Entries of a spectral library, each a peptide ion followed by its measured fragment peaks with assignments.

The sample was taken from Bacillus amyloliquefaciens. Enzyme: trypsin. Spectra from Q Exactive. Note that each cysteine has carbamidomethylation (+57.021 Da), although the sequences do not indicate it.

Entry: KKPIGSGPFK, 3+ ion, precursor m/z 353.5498
BEGIN PEAKS
101.0714 | 2
101.1076 | 2 "a1"
104.0532 | 67
106.0494 | 2
110.0717 | 7
112.0760 | 12
112.0874 | 2
115.0869 | 18
116.0710 | 2
117.0662 | 2
120.0811 | 30 "Imm-F"
127.0867 | 2
129.0657 | 2
129.1025 | 32 "b2^2"
130.0863 | 19 "y1-NH3"
131.0816 | 2
136.0757 | 20
139.0505 | 2
141.0658 | 5
143.1180 | 25
145.0613 | 2
147.1129 | 27 "y1"
149.0738 | 2
155.0809 | 8
156.0768 | 16
158.0918 | 8
159.0766 | 9
159.1130 | 2
160.0791 | 71
165.0544 | 6
165.8512 | 2
165.9007 | 2
169.1338 | 9
171.0762 | 8
171.1123 | 3
173.1280 | 14
175.1190 | 23
182.0812 | 10
183.1496 | 8
186.0870 | 2
186.1235 | 2
197.1284 | 8
201.1230 | 7
204.1338 | 2
205.1007 | 29
211.6602 | 25
217.1332 | 5
219.1496 | 3
220.1728 | 2
225.1590 | 2
229.1192 | 2
232.6641 | 2
233.0952 | 7
240.1702 | 3 "b2-NH3"
246.1806 | 2
248.1601 | 8
248.6835 | 2
254.1498 | 18
258.1462 | 2
260.1064 | 2
261.1549 | 2
263.1379 | 2
271.1761 | 9
276.1538 | 2
288.2031 | 3
294.1812 | 3 "y2"
311.2440 | 6
328.1979 | 7
333.1748 | 3
345.2256 | 12
347.8748 | 2 "parent-NH3^3"
350.1850 | 2
376.1863 | 2
391.2327 | 9 "y3"
416.2615 | 11
425.2518 | 11
446.2626 | 2
448.2556 | 10 "y4"
456.2567 | 6
468.1940 | 2
473.2833 | 100
479.2612 | 3
486.2591 | 2
496.3228 | 9
504.2670 | 3
524.3210 | 6
530.3055 | 7
534.1775 | 2
535.2882 | 6 "y5"
540.2858 | 2
556.3169 | 2
557.3017 | 8
558.2960 | 2
574.3312 | 78
576.3424 | 5
584.3168 | 12
591.3179 | 2
592.3066 | 14 "y6"
633.3631 | 2
723.9223 | 2
END PEAKS
Reliability: 99%

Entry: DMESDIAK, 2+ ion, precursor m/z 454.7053
BEGIN PEAKS
104.0534 | 10 "Imm-M"
120.0809 | 100
129.1024 | 13 "y1-H2O"
129.9484 | 6
147.1125 | 23 "y1"
153.0657 | 8
165.8656 | 6
171.0767 | 89
201.0862 | 9
218.1499 | 33 "y2"
219.0799 | 71 "a2"
219.1490 | 48
314.0990 | 11 "internal-ESD-H2O"
316.1476 | 7 "internal-SDI"
331.2352 | 8 "y3"
332.1093 | 19 "internal-ESD"
332.1945 | 5
404.7273 | 7
463.2363 | 5
533.2928 | 24 "y5"
592.2844 | 6
644.3235 | 7 "y6-H2O"
662.3386 | 44 "y6"
663.3146 | 42
696.3259 | 27
704.6336 | 5
762.3658 | 6
793.3629 | 7 "y7"
797.3738 | 20
808.8387 | 5
END PEAKS
Reliability: 99%

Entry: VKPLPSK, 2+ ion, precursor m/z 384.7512
BEGIN PEAKS
102.0553 | 2
110.0714 | 13
115.0866 | 1
120.0807 | 2
129.0596 | 1
129.1023 | 100 "y1-H2O"
129.1394 | 1
130.0863 | 8 "y1-NH3"
132.0809 | 1
136.0757 | 5
147.1127 | 9 "y1"
157.0970 | 3 "internal-PS-CO"
158.0927 | 1
159.0918 | 4
170.0598 | 2
175.1073 | 4
175.1192 | 4
182.0810 | 1
183.1492 | 7
185.0917 | 4 "internal-PS"
203.1025 | 5
209.1399 | 1
211.1440 | 6 "b2-NH3"
216.1338 | 2 "y2-H2O"
223.1078 | 3
225.0432 | 1
228.1705 | 3 "b2"
234.1447 | 9 "y2"
247.6236 | 3
270.6264 | 2
271.1717 | 2 "y5^2"
288.2030 | 5
313.1863 | 6 "y3-H2O"
322.1397 | 1
326.7054 | 1 "y6-NH3^2"
331.1973 | 62 "y3"
335.2179 | 1 "y6^2"
361.2185 | 2
403.2307 | 2
444.2814 | 4 "y4"
523.3295 | 2
541.3342 | 24 "y5"
669.4272 | 1 "y6"
END PEAKS
Reliability: 99%

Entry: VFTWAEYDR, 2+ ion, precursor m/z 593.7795
BEGIN PEAKS
120.0808 | 100 "Imm-F"
136.0757 | 6 "Imm-Y"
151.6176 | 5
159.0916 | 8 "Imm-W"
175.1187 | 39 "y1"
219.1493 | 49 "a2"
247.1437 | 22 "b2"
260.1390 | 20 "internal-TW-CO"
273.1218 | 4 "y2-NH3"
288.1331 | 7 "internal-TW"
320.2012 | 6
357.3045 | 4
436.1818 | 7 "y3-NH3"
453.2057 | 16 "y3"
582.2473 | 21 "y4"
653.2881 | 61 "y5"
654.2834 | 18
839.3668 | 36 "y6"
940.2380 | 6
940.4155 | 66 "y7"
983.4611 | 6
1087.4698 | 5
1090.3446 | 4
END PEAKS
Reliability: 99%